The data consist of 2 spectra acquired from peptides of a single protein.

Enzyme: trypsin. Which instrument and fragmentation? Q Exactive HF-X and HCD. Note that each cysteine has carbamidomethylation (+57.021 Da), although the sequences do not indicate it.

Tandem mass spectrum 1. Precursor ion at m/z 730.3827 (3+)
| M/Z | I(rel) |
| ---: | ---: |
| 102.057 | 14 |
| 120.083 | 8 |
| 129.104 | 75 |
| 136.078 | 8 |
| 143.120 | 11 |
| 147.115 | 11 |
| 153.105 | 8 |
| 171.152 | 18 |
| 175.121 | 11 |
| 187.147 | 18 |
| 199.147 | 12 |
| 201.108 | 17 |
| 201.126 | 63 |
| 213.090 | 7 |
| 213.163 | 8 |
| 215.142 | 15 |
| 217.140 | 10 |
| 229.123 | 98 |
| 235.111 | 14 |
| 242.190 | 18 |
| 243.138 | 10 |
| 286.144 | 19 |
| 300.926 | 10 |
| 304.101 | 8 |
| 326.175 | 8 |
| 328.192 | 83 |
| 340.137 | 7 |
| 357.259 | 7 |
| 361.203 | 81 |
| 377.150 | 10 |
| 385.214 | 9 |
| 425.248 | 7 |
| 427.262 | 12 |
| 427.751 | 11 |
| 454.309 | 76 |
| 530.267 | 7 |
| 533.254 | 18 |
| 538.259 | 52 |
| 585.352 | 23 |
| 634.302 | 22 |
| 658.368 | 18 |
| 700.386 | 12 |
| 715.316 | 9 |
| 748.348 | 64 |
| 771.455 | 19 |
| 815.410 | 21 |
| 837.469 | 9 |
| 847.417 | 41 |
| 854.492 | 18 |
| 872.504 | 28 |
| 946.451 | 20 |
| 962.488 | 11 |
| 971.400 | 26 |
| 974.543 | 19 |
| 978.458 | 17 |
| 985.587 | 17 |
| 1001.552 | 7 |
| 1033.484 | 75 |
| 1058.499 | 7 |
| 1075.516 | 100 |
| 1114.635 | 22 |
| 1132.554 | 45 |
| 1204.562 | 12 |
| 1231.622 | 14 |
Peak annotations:
- 175.121: y1
- 361.203: y2
- 533.254: y4
- 634.302: y5
- 748.348: y6
- 847.417: y7
- 978.458: y8
- 1075.516: y9
- 538.259: y9^2+
- 1204.562: y10
- 242.190: b2
- 658.368: b6
- 771.455: b7
- 872.504: b8
- 985.587: b9
- 1114.635: b10
- 854.492: b8-18
- 427.751: b8-18^2+
- 102.057: imm. E
Interpretation: LKEGMVITIEPMVNTGDWR (confidence 99%)
Further peaks fit a co-eluting peptide: DIVVSMDDMPPLK (2+), giving y1 147.115, b2 229.123, b3 328.192, b4 427.262, y4 454.309, y5 585.352, y7 815.410, y8 946.451, y9 1033.484, y10 1132.554, y11 1231.622

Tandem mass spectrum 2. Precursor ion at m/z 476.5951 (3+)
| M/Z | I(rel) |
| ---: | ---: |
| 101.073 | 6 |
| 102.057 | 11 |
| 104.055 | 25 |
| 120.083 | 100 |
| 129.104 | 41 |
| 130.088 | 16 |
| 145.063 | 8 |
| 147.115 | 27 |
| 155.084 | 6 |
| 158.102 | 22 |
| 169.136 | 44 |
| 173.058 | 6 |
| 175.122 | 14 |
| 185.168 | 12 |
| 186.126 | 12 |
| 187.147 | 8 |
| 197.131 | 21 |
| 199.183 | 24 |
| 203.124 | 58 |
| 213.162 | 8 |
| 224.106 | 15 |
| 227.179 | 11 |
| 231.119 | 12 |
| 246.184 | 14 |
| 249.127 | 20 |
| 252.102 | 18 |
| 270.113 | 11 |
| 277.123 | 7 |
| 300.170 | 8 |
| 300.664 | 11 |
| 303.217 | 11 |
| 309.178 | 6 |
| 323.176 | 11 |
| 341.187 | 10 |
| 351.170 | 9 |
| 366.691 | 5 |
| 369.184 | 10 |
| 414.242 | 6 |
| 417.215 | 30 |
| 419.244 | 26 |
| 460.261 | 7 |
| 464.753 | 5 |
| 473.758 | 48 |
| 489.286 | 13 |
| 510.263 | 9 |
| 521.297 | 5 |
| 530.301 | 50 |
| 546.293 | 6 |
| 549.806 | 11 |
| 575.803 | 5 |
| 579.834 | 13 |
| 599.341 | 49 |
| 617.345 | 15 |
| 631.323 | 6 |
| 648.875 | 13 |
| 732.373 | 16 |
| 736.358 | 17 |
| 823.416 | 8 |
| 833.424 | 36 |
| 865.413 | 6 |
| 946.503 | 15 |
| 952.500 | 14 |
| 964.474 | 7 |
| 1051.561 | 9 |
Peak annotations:
- 175.122: y1
- 303.217: y2
- 489.286: y4
- 617.345: y5
- 309.178: y5^2+
- 732.373: y6
- 366.691: y6^2+
- 833.424: y7
- 417.215: y7^2+
- 946.503: y8
- 473.758: y8^2+
- 530.301: y9^2+
- 579.834: y10^2+
- 419.244: y11^3+
- 173.058: b2
- 270.113: b3
- 369.184: b4
- 300.170: y5-18^2+
- 300.664: y5-17^2+
- 464.753: y8-18^2+
- 521.297: y9-18^2+
- 252.102: b3-18
- 351.170: b4-18
- 145.063: a2
- 341.187: a4
- 101.073: imm. Q
- 102.057: imm. E
Interpretation: DGPVILTDQGEKR (confidence 99%)

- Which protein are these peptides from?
  Methionine aminopeptidase (mapA, A0A2X0QEF2, Brochothrix thermosphacta).

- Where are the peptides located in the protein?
  LKEGMVITIEPMVNTGDWR (195-213), DGPVILTDQGEKR (243-255).

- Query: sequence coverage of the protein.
  Covered residues: 32/255 (13%).